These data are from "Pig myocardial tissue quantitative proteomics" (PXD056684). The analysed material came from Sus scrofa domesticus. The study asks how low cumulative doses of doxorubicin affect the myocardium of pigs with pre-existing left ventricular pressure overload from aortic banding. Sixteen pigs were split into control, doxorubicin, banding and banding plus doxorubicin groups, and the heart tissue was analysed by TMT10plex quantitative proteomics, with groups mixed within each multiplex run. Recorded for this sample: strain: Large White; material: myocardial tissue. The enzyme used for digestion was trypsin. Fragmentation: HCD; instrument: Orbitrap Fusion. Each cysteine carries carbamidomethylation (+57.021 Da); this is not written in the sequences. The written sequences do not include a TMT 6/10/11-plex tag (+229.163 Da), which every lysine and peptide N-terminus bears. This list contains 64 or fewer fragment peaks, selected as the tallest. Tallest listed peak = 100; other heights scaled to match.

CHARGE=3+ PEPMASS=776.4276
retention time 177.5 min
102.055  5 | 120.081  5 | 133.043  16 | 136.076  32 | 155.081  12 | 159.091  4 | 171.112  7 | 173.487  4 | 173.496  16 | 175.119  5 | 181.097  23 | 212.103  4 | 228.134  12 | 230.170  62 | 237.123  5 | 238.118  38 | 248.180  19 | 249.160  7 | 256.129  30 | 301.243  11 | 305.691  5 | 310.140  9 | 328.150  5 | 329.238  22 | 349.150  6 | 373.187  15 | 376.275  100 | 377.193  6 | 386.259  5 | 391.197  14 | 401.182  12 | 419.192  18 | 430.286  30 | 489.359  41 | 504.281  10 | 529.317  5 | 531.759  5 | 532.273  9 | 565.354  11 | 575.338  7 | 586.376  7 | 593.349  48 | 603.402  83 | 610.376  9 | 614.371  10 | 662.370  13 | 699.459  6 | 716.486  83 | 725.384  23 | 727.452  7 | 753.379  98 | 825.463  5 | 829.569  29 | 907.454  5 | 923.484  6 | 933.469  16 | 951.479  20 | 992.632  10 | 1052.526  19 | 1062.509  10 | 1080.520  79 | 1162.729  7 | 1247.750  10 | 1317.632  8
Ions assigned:
* 376.275 = y1 +K
* 489.359 = y2 +I
* 603.402 = y3 +N
* 716.486 = y4 +I
* 829.569 = y5 +I
* 992.632 = y6 +Y
* 1247.750 = y9 +PGT
* 329.238 = b1 +V
* 430.286 = b2 +T
* 593.349 = b3 +Y
* 753.379 = b4 +C
* 951.479 = b6 +PT
* 1080.520 = b7 +E
* 586.376 = y3-NH3
* 699.459 = y4-NH3
* 575.338 = b3-H2O
* 933.469 = b6-H2O
* 1062.509 = b7-H2O
* 1317.632 = b10-H2O
* 301.243 = a1
* 565.354 = a3
* 725.384 = a4
* 923.484 = a6
* 1052.526 = a7
* 155.081 = PG internal
* 228.134 = IN internal
* 238.118 = PGT-H2O internal
* 256.129 = PGT internal
* 310.140 = PTE-H2O internal
* 328.150 = PTE internal
* 419.192 = PGTY internal
* 504.281 = YIIN internal
* 532.273 = PGTYI internal
* 102.055 = imm. E
* 133.043 = imm. C(cam)
* 136.076 = imm. Y
* 230.170 = intact tag
Likeliest peptide: VTYCPTEPGTYIINIK, probability 99%
PTMs: only the fixed ones
Calculated mass: 2326.2649 Da
Matched intensity: 82%
Bond coverage: 12 of 15
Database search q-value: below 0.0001
Precursor neutral mass: 2326.261 Da
Order not fixed by the main ion series: P5-T6, P8-T10